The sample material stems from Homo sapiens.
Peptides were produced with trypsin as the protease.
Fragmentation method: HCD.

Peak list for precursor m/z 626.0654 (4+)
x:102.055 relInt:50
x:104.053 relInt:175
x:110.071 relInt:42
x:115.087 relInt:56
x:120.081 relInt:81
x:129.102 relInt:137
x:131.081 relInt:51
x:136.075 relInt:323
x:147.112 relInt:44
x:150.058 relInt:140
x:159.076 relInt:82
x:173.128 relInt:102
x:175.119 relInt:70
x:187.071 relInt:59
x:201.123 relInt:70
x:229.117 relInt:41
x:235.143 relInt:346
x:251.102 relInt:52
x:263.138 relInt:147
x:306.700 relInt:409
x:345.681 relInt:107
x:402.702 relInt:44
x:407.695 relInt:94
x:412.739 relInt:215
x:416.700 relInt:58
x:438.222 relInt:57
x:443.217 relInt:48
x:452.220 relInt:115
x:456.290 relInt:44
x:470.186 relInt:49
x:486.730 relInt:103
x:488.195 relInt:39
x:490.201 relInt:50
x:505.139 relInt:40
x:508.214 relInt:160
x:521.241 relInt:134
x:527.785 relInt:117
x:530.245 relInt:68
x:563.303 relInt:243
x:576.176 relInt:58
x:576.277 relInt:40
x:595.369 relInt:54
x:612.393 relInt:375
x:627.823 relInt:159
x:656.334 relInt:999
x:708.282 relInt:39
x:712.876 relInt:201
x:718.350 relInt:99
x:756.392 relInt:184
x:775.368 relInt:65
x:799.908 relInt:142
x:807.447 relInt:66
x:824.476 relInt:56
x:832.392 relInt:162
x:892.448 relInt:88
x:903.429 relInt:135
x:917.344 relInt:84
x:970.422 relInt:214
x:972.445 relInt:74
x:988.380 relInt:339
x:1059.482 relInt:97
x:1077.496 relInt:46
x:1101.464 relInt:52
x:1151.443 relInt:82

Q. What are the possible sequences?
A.
* TGPHDPLGGASSLGEATEPDPLRAR	99%

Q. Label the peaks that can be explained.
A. 102.055 [imm E] | 110.071 [imm H] | 131.081 [a2] | 159.076 [b2] | 173.128 [int(SL-CO)] | 175.119 [y1] | 187.071 [int(GE)] | 201.123 [int(SL)] | 306.700 [y5 2+] | 407.695 [b9-H2O 2+] | 412.739 [y7 2+] | 416.700 [b9 2+] | 443.217 [b10-H2O 2+] | 452.220 [b10 2+] | 486.730 [b11-H2O 2+] | 490.201 [b5-H2O] | 508.214 [b5] | 527.785 [y9 2+] | 530.245 [b12-H2O 2+] | 563.303 [y10 2+] | 595.369 [y5-NH3] | 612.393 [y5] | 627.823 [y11 2+] | 656.334 [y12 2+] | 712.876 [y13 2+] | 718.350 [b7] | 756.392 [y14 2+] | 775.368 [b8] | 799.908 [y15 2+] | 807.447 [y7-NH3] | 824.476 [y7] | 832.392 [b9] | 892.448 [y18 2+] | 903.429 [b10] | 972.445 [b11-H2O] | 1059.482 [b12-H2O] | 1077.496 [b12]

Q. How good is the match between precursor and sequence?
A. Error in ppm: +0.7 (calculated m/z 626.0649).

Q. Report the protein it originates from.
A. Carboxypeptidase Z (CPZ, Q66K79), residues 598 to 622.

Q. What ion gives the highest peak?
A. The identity of the m/z 656.334 peak is y12 2+: the last 12 residues (GEATEPDPLRAR), charge 2+.